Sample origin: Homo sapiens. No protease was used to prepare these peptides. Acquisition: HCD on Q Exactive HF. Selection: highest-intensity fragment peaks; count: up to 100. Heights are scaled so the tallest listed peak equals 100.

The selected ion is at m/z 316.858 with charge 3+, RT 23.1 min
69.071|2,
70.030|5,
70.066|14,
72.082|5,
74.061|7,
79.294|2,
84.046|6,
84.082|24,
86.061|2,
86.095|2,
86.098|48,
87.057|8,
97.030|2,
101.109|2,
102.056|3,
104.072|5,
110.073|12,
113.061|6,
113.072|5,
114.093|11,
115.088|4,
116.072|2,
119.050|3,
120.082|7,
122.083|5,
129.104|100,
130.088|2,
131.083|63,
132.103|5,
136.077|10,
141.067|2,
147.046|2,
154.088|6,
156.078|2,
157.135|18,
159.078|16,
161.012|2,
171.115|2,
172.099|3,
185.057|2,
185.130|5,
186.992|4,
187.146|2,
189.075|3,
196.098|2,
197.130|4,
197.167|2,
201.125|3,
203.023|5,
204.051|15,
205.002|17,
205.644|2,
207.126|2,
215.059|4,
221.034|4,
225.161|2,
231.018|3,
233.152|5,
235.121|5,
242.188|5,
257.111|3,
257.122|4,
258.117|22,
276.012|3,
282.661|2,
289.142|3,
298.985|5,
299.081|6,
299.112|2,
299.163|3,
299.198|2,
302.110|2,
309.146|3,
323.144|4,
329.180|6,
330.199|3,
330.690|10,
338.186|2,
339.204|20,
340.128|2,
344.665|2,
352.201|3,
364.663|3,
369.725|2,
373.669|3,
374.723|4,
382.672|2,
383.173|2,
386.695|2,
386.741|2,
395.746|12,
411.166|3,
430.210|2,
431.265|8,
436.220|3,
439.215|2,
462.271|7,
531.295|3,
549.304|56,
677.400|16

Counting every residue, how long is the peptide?
Length: 9 residues.

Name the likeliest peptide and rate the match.
SALKSSRSL
Match confidence: 0.99

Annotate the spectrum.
{"y1": 132.103, "y4": 462.271, "y5": 549.304, "y6": 677.400, "y6(2+)": 339.204, "y7(2+)": 395.746, "y8(2+)": 431.265, "b2": 159.078, "y1-H2O": 114.093, "y2-H2O": 201.125, "y5-H2O": 531.295, "y6-H2O(2+)": 330.199, "y6-NH3(2+)": 330.690, "y7-H2O(2+)": 386.741, "b2-H2O": 141.067, "a2": 131.083, "imm(K-NH3)": 84.082, "imm(L/I)": 86.098, "imm(K)": 101.109}

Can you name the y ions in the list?
y1, y4, y5, y6, y7 and y8.

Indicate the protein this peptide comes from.
Large ribosomal subunit protein uL29m (MRPL47, Q9HD33), residues 15 to 23.

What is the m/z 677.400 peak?
m/z 677.400 corresponds to y6, i.e. the last 6 residues (KSSRSL), charge 1+.